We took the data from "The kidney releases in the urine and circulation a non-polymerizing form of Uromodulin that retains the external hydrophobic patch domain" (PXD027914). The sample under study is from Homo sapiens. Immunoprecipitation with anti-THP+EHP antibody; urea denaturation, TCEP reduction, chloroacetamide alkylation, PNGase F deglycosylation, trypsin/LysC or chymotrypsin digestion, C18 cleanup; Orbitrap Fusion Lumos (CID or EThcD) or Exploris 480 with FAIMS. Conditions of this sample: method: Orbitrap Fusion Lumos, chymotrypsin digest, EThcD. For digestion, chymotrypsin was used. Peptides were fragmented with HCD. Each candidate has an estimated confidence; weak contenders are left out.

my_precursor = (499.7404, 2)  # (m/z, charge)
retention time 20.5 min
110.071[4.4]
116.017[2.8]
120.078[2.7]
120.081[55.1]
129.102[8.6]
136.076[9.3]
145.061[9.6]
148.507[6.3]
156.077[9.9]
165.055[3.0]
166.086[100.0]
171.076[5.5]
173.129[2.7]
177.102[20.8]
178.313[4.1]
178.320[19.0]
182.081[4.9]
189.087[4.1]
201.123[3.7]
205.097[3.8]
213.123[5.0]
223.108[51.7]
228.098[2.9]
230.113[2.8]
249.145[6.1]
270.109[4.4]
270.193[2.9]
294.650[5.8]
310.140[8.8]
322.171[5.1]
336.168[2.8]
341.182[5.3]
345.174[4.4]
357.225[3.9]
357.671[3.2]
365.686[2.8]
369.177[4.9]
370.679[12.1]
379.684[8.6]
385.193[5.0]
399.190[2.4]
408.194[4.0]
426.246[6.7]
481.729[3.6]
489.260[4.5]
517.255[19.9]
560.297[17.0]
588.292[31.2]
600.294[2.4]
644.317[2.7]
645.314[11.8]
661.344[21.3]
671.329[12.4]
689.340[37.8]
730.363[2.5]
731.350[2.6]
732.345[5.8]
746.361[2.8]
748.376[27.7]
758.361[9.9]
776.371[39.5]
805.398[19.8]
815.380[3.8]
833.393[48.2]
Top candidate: RLSC[Carbamidomethyl]TASGF (tentative, 55%); RLSC[Carbamidomethyl]ATSGF (speculative, 35%)
Another sequence also explains some of the peaks.
Observed mass: 997.466 Da
Explained peaks for the leading candidate: 166.086 y1 | 223.108 y2 | 310.140 y3 | 270.193 b2 | 357.225 b3 | 517.255 b4 | 689.340 b6 | 345.174 b6 2+ | 776.371 b7 | 833.393 b8 | 205.097 y2-H2O | 600.294 b5-H2O | 671.329 b6-H2O | 336.168 b6-H2O 2+ | 758.361 b7-H2O | 379.684 b7-H2O 2+ | 815.380 b8-H2O | 408.194 b8-H2O 2+ | 489.260 a4 | 661.344 a6 | 748.376 a7 | 805.398 a8 | 145.061 int(SG) | 173.129 int(LS-CO) | 201.123 int(LS) | 120.081 immonium F